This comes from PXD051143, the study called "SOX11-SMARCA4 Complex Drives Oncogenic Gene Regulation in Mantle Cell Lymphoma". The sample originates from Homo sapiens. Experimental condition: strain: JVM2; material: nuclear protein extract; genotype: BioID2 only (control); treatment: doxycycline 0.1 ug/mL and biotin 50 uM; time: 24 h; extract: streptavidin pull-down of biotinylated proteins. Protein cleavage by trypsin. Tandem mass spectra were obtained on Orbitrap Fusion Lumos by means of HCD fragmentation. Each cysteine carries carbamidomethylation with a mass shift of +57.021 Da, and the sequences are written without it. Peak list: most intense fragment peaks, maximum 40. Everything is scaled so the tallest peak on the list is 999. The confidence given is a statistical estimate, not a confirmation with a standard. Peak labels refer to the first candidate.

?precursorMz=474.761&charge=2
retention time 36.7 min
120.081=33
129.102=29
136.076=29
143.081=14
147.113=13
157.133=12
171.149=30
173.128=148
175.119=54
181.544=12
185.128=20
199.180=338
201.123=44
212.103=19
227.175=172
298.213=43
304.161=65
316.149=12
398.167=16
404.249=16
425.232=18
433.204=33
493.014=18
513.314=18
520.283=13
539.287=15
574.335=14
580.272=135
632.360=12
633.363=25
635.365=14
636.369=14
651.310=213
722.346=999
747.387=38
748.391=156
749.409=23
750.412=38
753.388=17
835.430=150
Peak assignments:
y1: 175.12
y2: 304.16
y3: 433.20
y4: 580.27
y5: 651.31
y6: 722.35
y7: 835.43
b2: 227.18
b3: 298.21
a2: 199.18
internal-AA: 143.08
internal-LA-CO: 157.13
internal-LA: 185.13
Imm-F: 120.08
Sequences that fit:
1. LLAAFEER, high
PTMs: none
Formula: C43H69N11O13
Matched intensity: 74%
Bond coverage: 7 of 7
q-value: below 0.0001
Source protein: Chromobox protein homolog 8 (CBX8, Q9HC52)
Protein positions: 53-60
Neutral mass: 947.507 Da